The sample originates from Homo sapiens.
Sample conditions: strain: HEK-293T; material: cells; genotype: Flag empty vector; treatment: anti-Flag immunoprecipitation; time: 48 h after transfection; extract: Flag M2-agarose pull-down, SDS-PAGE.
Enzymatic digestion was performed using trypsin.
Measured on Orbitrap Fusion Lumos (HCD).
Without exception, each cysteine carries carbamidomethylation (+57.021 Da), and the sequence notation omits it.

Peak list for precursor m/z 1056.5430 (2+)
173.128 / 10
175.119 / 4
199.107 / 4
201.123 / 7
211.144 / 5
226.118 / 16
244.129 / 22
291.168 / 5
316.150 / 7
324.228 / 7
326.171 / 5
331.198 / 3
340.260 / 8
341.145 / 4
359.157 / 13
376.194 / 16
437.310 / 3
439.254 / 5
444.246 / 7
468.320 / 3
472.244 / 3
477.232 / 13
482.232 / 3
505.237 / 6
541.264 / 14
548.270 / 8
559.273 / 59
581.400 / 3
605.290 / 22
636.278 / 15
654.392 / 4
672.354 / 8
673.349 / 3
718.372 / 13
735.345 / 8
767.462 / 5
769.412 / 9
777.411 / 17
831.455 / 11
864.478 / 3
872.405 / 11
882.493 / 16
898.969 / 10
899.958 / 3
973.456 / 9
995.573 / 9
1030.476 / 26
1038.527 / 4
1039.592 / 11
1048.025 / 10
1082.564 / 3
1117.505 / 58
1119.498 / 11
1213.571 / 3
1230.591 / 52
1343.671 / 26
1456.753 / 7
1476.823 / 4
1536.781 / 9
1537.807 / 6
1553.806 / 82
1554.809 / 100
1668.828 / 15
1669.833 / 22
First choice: SLDKDPLLLSGTHVMEGSGR (confidence 99%)
Theoretical neutral mass: 2111.0681 Da
Mass error: +1.6 ppm
Explained intensity: 80%
Source protein: Plasma membrane calcium-transporting ATPase 1 (ATP2B1, P20020)
Organism: Homo sapiens
Measured neutral mass: 2111.071 Da
Order taken from the database: S1-L2, G17-G19
Peak assignments:
* 173.13 = a(2)
* 175.12 = y(1)
* 201.12 = b(2)
* 211.14 = internal PL
* 244.13 = internal DK
* 316.15 = b(3)
* 324.23 = internal PLL
* 326.17 = internal DPL
* 340.26 = internal LLL
* 359.16 = internal DKD
* 376.19 = y(4)
* 437.31 = internal PLLL
* 439.25 = internal DPLL
* 444.25 = b(4)
* 505.24 = y(5)
* 541.26 = b(5)-H2O
* 559.27 = b(5)
* 636.28 = y(6)
* 735.35 = y(7)
* 769.41 = b(7)
* 777.41 = y(15)++
* 864.48 = b(8)-H2O
* 872.41 = y(8)
* 882.49 = b(8)
* 898.97 = y(17)++
* 973.46 = y(9)
* 995.57 = b(9)
* 1030.48 = y(10)
* 1048.03 = prec-NH3++
* 1117.51 = y(11)
* 1213.57 = y(12)-NH3
* 1230.59 = y(12)
* 1343.67 = y(13)
* 1456.75 = y(14)
* 1536.78 = y(15)-NH3
* 1553.81 = y(15)
* 1554.81 = y(15) iso1
* 1668.83 = y(16)
* 1669.83 = y(16) iso1